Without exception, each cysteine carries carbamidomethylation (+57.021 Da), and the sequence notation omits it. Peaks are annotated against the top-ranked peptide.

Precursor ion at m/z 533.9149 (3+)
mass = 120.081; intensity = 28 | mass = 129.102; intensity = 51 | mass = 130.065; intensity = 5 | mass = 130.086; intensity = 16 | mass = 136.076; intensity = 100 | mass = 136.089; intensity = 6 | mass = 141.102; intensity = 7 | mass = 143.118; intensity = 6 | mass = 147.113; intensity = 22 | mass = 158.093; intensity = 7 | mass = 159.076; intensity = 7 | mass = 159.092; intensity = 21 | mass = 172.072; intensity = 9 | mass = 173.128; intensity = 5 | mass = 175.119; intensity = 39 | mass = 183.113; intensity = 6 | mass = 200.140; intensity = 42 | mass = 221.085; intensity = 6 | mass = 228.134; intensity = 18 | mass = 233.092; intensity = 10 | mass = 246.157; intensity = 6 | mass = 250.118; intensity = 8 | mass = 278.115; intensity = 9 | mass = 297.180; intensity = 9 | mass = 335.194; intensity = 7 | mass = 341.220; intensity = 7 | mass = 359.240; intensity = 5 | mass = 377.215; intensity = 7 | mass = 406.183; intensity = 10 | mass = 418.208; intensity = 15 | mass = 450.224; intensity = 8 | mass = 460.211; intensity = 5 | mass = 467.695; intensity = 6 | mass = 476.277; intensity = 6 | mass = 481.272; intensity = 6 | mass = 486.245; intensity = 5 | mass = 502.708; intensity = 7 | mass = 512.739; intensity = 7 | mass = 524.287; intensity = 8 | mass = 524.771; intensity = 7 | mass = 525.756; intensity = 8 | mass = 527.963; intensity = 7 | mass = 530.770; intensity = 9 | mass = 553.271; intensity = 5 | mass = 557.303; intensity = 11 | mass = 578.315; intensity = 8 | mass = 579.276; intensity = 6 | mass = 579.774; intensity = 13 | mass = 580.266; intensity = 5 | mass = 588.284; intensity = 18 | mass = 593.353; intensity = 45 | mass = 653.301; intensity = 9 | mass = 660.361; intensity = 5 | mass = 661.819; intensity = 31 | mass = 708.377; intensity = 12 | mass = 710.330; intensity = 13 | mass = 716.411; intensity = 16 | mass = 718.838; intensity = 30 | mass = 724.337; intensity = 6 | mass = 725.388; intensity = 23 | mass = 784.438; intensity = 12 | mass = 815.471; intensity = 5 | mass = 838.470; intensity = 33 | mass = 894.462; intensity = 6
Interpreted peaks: 175.119 [y1+], 377.215 [y3+], 524.287 [y4+], 530.770 [y8++], 588.284 [y9++], 661.819 [y10++], 718.838 [y11++], 278.115 [b2+], 158.093 [y1-NH3+], 579.276 [y9-H2O++], 579.774 [y9-NH3++], 653.301 [y10-NH3++], 710.330 [y11-NH3++], 250.118 [a2+], 120.081 [immonium F], 136.076 [immonium Y]
Matches:
  YNFN(+0.98)RENHFTTR	90%
  YNFNREN(+0.98)HFTTR	10%
Modifications: deamidation on N4
Chemical formula: C70H98N22O22
Cleavages seen: 7 of 11
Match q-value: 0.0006
Protein: NTR domain-containing protein (A0A8C4F0G1)
Residues: 110-121
Neutral mass: 1598.723 Da
Residues whose order the peaks leave open: R5-H8

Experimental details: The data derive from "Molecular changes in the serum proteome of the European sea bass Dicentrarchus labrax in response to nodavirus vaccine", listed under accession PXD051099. The sample under study is from Dicentrarchus labrax. Sample conditions: material: blood serum. Protease for the digest: trypsin. What were the spectra measured on? Orbitrap Exploris 480.